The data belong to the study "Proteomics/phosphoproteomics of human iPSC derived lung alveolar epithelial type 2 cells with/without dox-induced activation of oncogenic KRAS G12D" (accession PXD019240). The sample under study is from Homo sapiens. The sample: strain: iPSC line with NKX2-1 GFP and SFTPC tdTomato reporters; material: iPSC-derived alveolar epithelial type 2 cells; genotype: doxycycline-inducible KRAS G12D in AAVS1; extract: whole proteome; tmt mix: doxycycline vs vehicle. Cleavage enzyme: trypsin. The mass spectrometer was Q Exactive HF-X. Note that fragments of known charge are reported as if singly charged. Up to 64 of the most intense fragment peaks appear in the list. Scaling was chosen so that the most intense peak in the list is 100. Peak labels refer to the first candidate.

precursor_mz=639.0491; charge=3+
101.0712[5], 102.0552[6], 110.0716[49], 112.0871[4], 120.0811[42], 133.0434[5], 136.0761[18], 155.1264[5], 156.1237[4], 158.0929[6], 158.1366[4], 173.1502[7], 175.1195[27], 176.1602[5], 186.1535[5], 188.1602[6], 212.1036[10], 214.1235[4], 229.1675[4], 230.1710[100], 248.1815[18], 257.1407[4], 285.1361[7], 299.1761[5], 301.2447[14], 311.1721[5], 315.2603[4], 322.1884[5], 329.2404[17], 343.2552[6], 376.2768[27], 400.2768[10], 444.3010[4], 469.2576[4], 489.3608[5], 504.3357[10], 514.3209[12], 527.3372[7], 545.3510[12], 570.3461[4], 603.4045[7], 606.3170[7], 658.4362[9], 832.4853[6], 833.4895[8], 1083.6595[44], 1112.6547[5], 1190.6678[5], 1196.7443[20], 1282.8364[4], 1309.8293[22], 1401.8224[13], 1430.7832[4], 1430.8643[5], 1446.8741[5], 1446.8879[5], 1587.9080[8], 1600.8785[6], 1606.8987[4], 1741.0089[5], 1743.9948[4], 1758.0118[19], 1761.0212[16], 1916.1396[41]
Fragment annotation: 110.07 = imm(H), 112.09 = imm(R-NH3), 120.08 = imm(F), 158.09 = y1-NH3+, 175.12 = y1+, 212.10 = int. NP, 230.17 = intact tag, 257.14 = int. HF-CO, 285.14 = int. HF, 301.24 = a1+, 322.19 = y2+, 329.24 = b1+, 400.28 = b2+, 469.26 = y3+, 514.32 = b3+, 570.35 = int. PK[TMT6plex]D, 606.32 = y4+, 832.49 = y6+, 1083.66 = b6+, 1196.74 = b7+, 1309.83 = b8+, 1401.82 = y9+, 1446.89 = b9+
Call: [TMT6plex]-VANPK[TMT6plex]DIIHFFR
Posterior probability: 99%
Molecular formula: C85[13C]8H145N21[15N]2O20
Mass error: +0.5 ppm
Explained intensity: 56%
Residues whose order the peaks leave open: P4-D6